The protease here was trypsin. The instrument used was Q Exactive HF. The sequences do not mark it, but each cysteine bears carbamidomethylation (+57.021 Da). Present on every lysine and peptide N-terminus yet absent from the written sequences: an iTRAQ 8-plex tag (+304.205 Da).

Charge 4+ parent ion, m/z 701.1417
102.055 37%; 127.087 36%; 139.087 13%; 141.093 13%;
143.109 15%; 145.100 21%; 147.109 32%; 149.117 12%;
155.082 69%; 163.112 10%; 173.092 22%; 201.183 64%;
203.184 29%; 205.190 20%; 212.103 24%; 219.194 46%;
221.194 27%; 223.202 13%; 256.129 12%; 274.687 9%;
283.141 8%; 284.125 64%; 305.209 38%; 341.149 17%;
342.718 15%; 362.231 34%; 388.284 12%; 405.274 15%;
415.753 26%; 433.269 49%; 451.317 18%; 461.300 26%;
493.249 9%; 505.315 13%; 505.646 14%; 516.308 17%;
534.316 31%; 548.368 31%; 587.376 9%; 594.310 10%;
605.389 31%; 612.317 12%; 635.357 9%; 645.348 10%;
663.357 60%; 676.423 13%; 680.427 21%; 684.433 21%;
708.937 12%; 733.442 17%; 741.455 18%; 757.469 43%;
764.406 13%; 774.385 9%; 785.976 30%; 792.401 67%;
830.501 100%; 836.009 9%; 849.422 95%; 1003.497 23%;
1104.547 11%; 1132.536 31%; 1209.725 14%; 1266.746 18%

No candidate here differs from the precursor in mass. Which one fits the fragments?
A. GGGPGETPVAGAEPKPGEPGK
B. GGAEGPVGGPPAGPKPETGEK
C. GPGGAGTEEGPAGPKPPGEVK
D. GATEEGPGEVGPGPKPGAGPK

Candidate D. The number of matched b and y ions is 4 for A, 2 for B, 3 for C and 21 for D.

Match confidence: almost certain
Explained peaks: 102.055 is imm E; 127.087 is internal GP-CO; 155.082 is internal GP; 173.092 is internal AT; 212.103 is internal GPG; 274.687 is y2++; 284.125 is internal EGP; 305.209 is cleaved tag; 362.231 is b1; 405.274 is a2; 415.753 is y6++; 433.269 is b2; 451.317 is y1; 505.315 is y10+++; 505.646 is y10+++ iso1; 516.308 is b3-H2O; 534.316 is b3; 548.368 is y2; 587.376 is y3-H2O; 605.389 is y3; 645.348 is b4-H2O; 663.357 is b4; 676.423 is y4; 680.427 is y8++; 684.433 is internal PGPK; 708.937 is y9++; 733.442 is y5; 757.469 is y10++; 764.406 is a5; 774.385 is b5-H2O; 785.976 is y11++; 792.401 is b5; 830.501 is y6; 849.422 is b6; 1003.497 is b8; 1104.547 is a9; 1132.536 is b9